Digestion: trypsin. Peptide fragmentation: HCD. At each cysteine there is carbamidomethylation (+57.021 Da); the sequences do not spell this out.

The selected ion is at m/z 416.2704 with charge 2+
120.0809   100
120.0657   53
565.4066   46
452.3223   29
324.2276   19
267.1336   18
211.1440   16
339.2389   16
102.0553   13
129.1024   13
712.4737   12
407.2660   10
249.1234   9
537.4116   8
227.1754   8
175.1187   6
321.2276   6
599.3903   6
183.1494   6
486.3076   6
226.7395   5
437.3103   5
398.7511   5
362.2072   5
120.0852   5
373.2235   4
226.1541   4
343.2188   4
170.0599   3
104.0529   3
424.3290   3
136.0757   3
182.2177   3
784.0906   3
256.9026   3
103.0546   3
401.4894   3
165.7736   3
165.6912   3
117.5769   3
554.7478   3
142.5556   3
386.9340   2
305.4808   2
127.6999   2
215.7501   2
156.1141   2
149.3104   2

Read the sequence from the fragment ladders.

Precursor at m/z 416.2704 and 2+, hence neutral mass 830.526 Da.

Stepping through the b ions from the N-terminus, beginning from a proton (1.007):
b2 226.1541: +225.1468 = a gap, perhaps K + P
b3 339.2389: +113.0848 = L/I
b4 452.3223: +113.0834 = L/I
b5 565.4066: +113.0843 = L/I
b6 712.4737: +147.0671 = F
Subtract the last b ion from the whole peptide (MH+, less water): 101.05 = T

Together the steps give [225.1468]LLLFT, with each open stretch written as its mass. Read L as L or I.

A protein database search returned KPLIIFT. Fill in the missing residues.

Gap 225.1468 -> KP (225.148)
Total: 830.527 Da calculated, 830.526 Da from the precursor.

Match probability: 95%
Labelled peaks: 120.0657 [y1], 267.1336 [y2], 226.1541 [b2], 339.2389 [b3], 452.3223 [b4], 565.4066 [b5], 712.4737 [b6], 102.0553 [y1-H2O], 249.1234 [y2-H2O], 362.2072 [y3-H2O], 321.2276 [b3-H2O], 424.3290 [a4], 537.4116 [a5], 407.2660 [p-H2O^2+], 183.1494 [internal-PL-CO], 211.1440 [internal-PL], 227.1754 [internal-LI], 324.2276 [internal-PLI], 437.3103 [internal-PLII], 120.0809 [immonium F]